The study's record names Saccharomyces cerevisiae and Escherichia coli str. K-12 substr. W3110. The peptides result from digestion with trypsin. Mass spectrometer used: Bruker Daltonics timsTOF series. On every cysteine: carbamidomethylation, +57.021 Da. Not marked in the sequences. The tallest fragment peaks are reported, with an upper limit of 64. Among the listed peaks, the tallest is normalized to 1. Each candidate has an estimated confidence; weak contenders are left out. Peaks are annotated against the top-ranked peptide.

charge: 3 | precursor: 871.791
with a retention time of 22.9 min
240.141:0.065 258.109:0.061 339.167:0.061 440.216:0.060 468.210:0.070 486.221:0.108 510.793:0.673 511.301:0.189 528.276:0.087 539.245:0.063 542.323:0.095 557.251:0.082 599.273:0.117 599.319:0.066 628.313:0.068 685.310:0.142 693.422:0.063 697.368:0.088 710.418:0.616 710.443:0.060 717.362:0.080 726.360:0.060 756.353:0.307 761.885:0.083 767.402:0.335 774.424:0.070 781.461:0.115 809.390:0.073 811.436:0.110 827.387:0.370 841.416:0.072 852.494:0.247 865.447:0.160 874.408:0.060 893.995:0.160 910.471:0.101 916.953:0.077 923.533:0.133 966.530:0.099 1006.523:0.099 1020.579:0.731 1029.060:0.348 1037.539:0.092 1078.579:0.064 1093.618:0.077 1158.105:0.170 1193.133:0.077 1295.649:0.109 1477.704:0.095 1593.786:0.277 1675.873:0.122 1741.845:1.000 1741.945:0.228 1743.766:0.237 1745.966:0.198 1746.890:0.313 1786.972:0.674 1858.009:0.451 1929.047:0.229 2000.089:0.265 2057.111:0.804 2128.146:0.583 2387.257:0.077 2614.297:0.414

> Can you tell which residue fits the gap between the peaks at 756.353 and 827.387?
The observed gap, 71.034, agrees with the residue mass of alanine (A), 71.037.

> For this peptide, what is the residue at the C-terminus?
The residue is lysine (K).

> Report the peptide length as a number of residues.
30 residues long.

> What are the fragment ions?
internal QE (258.109); b4-H2O+ (339.167); b5-H2O+ (468.210); b5+ (486.221); y12++ (510.793); b6-H2O+ (539.245); y6+ (542.323); b6+ (557.251); b8+ (685.310); y8+ (710.418); b16-H2O++ (717.362); b16++ (726.360); b9+ (756.353); b17++ (761.885); y17++ (774.424); y9+ (781.461); b10-H2O+ (809.390); b10+ (827.387); y10+ (852.494); y20++ (893.995); b21++ (916.953); y11+ (923.533); y12+ (1020.579); y24++ (1029.060); y28++ (1193.133); b18+ (1593.786); y20+ (1786.972); y21+ (1858.009); y22+ (1929.047); y23+ (2000.089); y24+ (2057.111); y25+ (2128.146)

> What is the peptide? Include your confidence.
- EVAGEAGAAAPAAKQEAAPAAAPAPAAGVK (99%)

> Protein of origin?
Dihydrolipoyllysine-residue acetyltransferase component of pyruvate dehydrogenase complex (aceF, P06959, Escherichia coli), residues 178 to 207.

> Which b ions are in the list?
b5, b6, b8, b9, b10, b16, b17, b18 and b21.